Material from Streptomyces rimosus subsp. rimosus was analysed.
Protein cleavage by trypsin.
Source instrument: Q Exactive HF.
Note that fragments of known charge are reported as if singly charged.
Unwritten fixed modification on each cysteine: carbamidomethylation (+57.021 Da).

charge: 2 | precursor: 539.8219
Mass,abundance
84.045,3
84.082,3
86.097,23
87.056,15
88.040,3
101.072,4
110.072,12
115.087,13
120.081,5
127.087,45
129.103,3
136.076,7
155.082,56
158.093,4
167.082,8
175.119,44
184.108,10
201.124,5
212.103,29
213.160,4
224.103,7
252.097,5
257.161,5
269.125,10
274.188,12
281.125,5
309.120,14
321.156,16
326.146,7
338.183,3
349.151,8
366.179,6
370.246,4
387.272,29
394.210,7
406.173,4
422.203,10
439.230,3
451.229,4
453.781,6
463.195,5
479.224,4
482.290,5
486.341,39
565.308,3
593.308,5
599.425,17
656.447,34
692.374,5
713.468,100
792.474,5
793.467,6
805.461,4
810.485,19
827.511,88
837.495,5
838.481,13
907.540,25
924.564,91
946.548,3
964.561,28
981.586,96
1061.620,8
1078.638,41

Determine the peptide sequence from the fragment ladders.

Taking the precursor at m/z 539.8219 with its charge of 2+, we get a neutral mass of 1077.629 Da.

y ladder (C-terminus first), start = water + proton (19.018):
y1 175.119: +156.101 = R
y2 274.188: +99.069 = V
y3 387.272: +113.084 = L/I
y4 486.341: +99.069 = V
y5 599.425: +113.084 = L/I
y6 656.447: +57.022 = G
y7 713.468: +57.021 = G
y8 827.511: +114.043 = N
y9 924.564: +97.053 = P
y10 981.586: +57.022 = G
The gap from the last y ion to the whole peptide (MH+) is 97.05, which corresponds to P

The b ions, taken from the N-terminus, build up from a proton (1.007):
b2 155.082: +154.075 = possibly G + P (order not shown)
b4 366.179: +211.097 = possibly N + P (order not shown)
b(n) 593.308: +227.129 = possibly A + R, or L/I + N, or Q + V (order not shown)
b(n) 692.374: +99.066 = V
b(n) 805.461: +113.087 = L/I
The gap from the last b ion to the whole peptide (MH+, less water) is 255.16, which corresponds to possibly R + V (order not shown)

Matched peptide: PGPNGGLVLVR. Calculated mass: 1077.629 Da. Telling L from I takes more than these masses.

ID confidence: near certain, 99%
Fragment ions:
- y1, 175.12
- y2, 274.19
- y3, 387.27
- y4, 486.34
- y5, 599.43
- y6, 656.45
- y7, 713.47
- y8, 827.51
- y9, 924.56
- y10, 981.59
- b2, 155.08
- b4, 366.18
- b7, 593.31
- b8, 692.37
- b9, 805.46
- y1-NH3, 158.09
- y2-NH3, 257.16
- y3-NH3, 370.25
- y8-NH3, 810.49
- y9-NH3, 907.54
- y10-NH3, 964.56
- b4-NH3, 349.15
- b5-NH3, 406.17
- b6-NH3, 463.20
- a2, 127.09
- a4, 338.18
- a7, 565.31
- parent, 1078.64
- int PN-CO, 184.11
- int PN, 212.10
- int LV, 213.16
- int GPN, 269.13
- int GPNG, 326.15
- int PNGGL, 439.23
- Imm-L/I, 86.10
- Imm-N, 87.06